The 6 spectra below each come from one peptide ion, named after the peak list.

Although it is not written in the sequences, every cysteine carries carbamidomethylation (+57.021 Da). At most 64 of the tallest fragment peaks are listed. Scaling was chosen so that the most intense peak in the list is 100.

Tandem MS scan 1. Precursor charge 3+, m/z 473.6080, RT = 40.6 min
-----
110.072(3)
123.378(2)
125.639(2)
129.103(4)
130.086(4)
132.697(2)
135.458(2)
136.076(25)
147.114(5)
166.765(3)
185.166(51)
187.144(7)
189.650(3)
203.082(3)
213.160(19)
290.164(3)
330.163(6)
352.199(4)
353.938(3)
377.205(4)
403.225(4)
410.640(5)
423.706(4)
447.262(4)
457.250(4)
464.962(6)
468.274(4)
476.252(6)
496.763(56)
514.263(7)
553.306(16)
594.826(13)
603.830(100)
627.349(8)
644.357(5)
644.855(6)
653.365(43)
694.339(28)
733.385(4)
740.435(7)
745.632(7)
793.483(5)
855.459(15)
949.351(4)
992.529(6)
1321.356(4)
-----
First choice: IVTLHDIIHTEK (almost certain, 99%)
Modifications: none | Backbone bonds with an ion: 10 of 11
Peak assignments: 147.114 y1, 377.205 y3, 514.263 y4, 627.349 y5, 740.435 y6, 855.459 y7, 992.529 y8, 496.763 y8²⁺, 553.306 y9²⁺, 603.830 y10²⁺, 653.365 y11²⁺, 213.160 b2, 129.103 y1-H2O, 130.086 y1-NH3, 594.826 y10-H2O²⁺, 644.357 y11-H2O²⁺, 644.855 y11-NH3²⁺, 185.166 a2, 352.199 internal-TLH, 110.072 immonium H

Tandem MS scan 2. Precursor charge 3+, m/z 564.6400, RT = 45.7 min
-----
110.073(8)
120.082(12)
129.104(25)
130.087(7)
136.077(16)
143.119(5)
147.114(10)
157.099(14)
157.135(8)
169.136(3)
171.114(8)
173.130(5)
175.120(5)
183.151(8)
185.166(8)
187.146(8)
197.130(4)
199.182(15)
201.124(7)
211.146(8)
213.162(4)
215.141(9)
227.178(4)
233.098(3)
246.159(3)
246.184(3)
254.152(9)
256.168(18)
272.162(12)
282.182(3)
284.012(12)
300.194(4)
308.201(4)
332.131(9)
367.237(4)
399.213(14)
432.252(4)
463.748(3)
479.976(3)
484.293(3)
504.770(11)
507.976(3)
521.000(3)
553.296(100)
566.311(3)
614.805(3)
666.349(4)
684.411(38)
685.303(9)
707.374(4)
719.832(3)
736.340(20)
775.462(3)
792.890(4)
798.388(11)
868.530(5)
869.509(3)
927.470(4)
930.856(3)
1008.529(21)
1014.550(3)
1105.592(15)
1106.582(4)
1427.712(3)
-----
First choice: GVVLSMPPIINGDHSR (almost certain, 99%)
Modifications: none | Backbone bonds with an ion: 8 of 15
Peak assignments: 175.120 y1, 399.213 y3, 685.303 y6, 798.388 y7, 1008.529 y9, 504.770 y9²⁺, 1105.592 y10, 553.296 y10²⁺, 157.099 b2, 256.168 b3, 707.374 b14-NH3²⁺, 129.104 a2, 173.130 internal-LS-CO, 183.151 internal-PI-CO, 185.166 internal-VL-CO, 199.182 internal-II-CO, 201.124 internal-LS, 211.146 internal-PI, 213.162 internal-VL, 227.178 internal-II, 282.182 internal-VLS-H2O, 300.194 internal-VLS, 308.201 internal-PPI, 110.073 immonium H

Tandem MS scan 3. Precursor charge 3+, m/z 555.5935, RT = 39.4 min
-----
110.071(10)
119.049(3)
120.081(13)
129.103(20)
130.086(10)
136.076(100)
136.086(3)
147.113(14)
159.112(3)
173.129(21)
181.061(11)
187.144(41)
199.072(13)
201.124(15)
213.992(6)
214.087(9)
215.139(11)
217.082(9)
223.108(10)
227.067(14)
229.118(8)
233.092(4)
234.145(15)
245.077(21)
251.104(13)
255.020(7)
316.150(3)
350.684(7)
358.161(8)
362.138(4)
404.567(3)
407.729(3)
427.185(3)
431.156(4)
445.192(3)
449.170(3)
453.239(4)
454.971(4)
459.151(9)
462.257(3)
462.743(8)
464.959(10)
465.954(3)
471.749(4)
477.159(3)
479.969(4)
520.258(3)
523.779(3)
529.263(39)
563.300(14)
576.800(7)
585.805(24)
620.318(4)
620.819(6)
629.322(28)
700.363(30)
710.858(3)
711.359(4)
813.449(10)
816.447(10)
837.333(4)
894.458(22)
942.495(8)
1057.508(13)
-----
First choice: EDYSLDEIHTEVSK (almost certain, 99%)
Modifications: none | Backbone bonds with an ion: 11 of 13
Peak assignments: 147.113 y1, 234.145 y2, 462.257 y4, 563.300 y5, 700.363 y6, 350.684 y6²⁺, 813.449 y7, 942.495 y8, 471.749 y8²⁺, 1057.508 y9, 529.263 y9²⁺, 585.805 y10²⁺, 629.322 y11²⁺, 710.858 y12²⁺, 245.077 b2, 129.103 y1-H2O, 130.086 y1-NH3, 462.743 y8-H2O²⁺, 520.258 y9-H2O²⁺, 576.800 y10-H2O²⁺, 620.318 y11-H2O²⁺, 227.067 b2-H2O, 477.159 b4-H2O, 217.082 a2, 173.129 internal-SL-CO, 201.124 internal-SL, 223.108 internal-YS-CO, 229.118 internal-LD, 233.092 internal-YS-H2O, 251.104 internal-YS, 316.150 internal-SLD, 358.161 internal-LDE, 445.192 internal-SLDE, 110.071 immonium H, 136.076 immonium Y, 620.819 y11-H2O²⁺+i, 711.359 y12²⁺+i

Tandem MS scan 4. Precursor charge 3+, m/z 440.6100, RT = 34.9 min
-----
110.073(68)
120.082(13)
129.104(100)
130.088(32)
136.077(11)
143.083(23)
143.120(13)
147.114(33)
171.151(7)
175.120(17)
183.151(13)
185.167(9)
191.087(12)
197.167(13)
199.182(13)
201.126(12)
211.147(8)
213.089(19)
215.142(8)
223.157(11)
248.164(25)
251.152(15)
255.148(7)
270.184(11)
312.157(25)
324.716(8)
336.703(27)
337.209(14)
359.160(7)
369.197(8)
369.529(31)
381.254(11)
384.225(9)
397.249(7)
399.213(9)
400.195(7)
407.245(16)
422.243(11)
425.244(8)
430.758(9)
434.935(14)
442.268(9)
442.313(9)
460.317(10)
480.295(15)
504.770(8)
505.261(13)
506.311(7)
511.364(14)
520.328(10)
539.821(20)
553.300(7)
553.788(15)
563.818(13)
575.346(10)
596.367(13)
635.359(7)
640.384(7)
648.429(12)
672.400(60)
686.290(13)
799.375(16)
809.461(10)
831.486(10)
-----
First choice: KLGVLHPDVITK (almost certain, 99%)
Modifications: none | Backbone bonds with an ion: 9 of 11
Peak assignments: 147.114 y1, 248.164 y2, 460.317 y4, 575.346 y5, 672.400 y6, 336.703 y6²⁺, 809.461 y7, 539.821 y10²⁺, 596.367 y11²⁺, 511.364 b5, 648.429 b6, 324.716 b6²⁺, 430.758 b8²⁺, 480.295 b9²⁺, 129.104 y1-H2O, 130.088 y1-NH3, 442.313 y4-H2O, 381.254 b4-NH3, 422.243 b8-NH3²⁺, 434.935 p-NH3³⁺, 270.184 internal-LGV, 312.157 internal-PDV, 407.245 internal-GVLH, 425.244 internal-PDVI, 110.073 immonium H

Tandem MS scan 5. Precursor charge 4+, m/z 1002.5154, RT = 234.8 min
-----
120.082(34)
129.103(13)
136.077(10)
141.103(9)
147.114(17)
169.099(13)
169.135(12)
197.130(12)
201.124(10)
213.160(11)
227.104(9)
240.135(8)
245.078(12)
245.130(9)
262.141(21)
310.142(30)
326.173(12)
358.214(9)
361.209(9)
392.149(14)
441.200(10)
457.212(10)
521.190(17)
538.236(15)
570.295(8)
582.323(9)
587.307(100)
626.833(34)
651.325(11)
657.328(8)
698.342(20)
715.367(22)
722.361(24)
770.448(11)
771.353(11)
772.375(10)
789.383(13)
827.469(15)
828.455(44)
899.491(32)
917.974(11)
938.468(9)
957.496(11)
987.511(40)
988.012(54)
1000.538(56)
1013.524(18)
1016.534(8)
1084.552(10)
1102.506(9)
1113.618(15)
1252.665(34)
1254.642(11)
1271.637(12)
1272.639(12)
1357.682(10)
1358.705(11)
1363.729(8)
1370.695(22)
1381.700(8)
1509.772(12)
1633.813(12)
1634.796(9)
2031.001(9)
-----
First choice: VVGIVGYTSKETPFLSNPGTNLVFEDEITALQPEVDK (highly likely, 90%)
Modifications: none | Backbone bonds with an ion: 11 of 36
Peak assignments: 147.114 y1, 262.141 y2, 361.209 y3, 587.307 y5, 715.367 y6, 828.455 y7, 899.491 y8, 1000.538 y9, 1113.618 y10, 1357.682 y12, 1633.813 y14, 129.103 y1-H2O, 698.342 y6-NH3, 1252.665 b24-NH3²⁺, 326.173 internal-PEV, 358.214 internal-PFL, 392.149 internal-FED, 441.200 internal-PEVD, 521.190 internal-FEDE, 120.082 immonium F, 136.077 immonium Y

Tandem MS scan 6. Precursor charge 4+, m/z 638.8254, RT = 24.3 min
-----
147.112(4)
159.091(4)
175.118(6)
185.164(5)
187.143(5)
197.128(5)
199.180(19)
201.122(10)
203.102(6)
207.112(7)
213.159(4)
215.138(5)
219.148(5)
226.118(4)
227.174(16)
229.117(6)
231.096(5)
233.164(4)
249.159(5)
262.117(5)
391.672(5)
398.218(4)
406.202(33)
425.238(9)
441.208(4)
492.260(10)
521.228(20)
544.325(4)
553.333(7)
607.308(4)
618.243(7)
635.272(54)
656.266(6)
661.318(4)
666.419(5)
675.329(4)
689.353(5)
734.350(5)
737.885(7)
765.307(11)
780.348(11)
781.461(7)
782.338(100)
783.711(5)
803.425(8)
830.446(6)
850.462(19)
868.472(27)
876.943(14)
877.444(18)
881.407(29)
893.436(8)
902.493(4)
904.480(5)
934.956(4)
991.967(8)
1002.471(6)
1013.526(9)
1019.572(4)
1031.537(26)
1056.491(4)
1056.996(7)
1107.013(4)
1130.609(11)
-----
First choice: LLLTEDDPQSQHMTLSQAFHLK (highly likely, 90%)
Modifications: none | Backbone bonds with an ion: 8 of 21
Peak assignments: 147.112 y1, 544.325 y4, 830.446 y7, 876.943 y15²⁺, 991.967 y17²⁺, 1056.491 y18²⁺, 1107.013 y19²⁺, 227.174 b2, 199.180 a2, 877.444 y15²⁺+i, 1056.996 y18²⁺+i

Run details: Sample species: Homo sapiens. The fragmentation method was HCD.